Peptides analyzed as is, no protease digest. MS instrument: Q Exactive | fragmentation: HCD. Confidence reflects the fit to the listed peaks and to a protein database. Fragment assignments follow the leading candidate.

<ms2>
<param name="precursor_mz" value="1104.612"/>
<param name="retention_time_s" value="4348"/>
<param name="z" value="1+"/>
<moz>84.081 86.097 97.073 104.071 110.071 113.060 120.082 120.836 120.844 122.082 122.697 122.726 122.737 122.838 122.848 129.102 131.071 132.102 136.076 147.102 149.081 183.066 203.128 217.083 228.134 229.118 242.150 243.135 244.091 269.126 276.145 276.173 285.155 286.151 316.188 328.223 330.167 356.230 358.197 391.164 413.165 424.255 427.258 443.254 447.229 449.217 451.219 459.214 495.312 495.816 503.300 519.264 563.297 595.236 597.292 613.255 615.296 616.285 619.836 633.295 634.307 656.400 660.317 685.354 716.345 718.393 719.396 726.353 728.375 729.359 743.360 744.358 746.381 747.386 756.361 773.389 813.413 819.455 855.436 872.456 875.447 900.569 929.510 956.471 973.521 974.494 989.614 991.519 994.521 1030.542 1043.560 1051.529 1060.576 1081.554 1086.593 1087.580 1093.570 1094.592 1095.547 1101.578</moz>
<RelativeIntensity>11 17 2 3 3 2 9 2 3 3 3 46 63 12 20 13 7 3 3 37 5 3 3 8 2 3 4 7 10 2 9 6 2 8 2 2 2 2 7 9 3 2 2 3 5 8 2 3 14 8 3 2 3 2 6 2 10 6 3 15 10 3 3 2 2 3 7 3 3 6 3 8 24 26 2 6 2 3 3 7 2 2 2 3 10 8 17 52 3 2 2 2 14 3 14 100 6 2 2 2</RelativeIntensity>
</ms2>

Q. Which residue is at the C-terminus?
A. Leucine or isoleucine, L/I.

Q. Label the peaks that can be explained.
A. imm. L/I (86.097); y1+ (132.102); imm. Y (136.076); b2+ (286.151); internal PNLV (424.255); b3+ (449.217); y6+ (656.400); b5+ (660.317); b6-NH3+ (756.361); b6+ (773.389); y7+ (819.455); b7-NH3+ (855.436); b7+ (872.456); b8-NH3+ (956.471); b8+ (973.521); precursor-H2O+ (1086.593); precursor-NH3+ (1087.580)

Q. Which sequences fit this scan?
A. REYPNLVTI
Conf.: 90%

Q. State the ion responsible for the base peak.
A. Ion: precursor-NH3+. m/z: 1087.580. Corresponds to the whole peptide after loss of ammonia.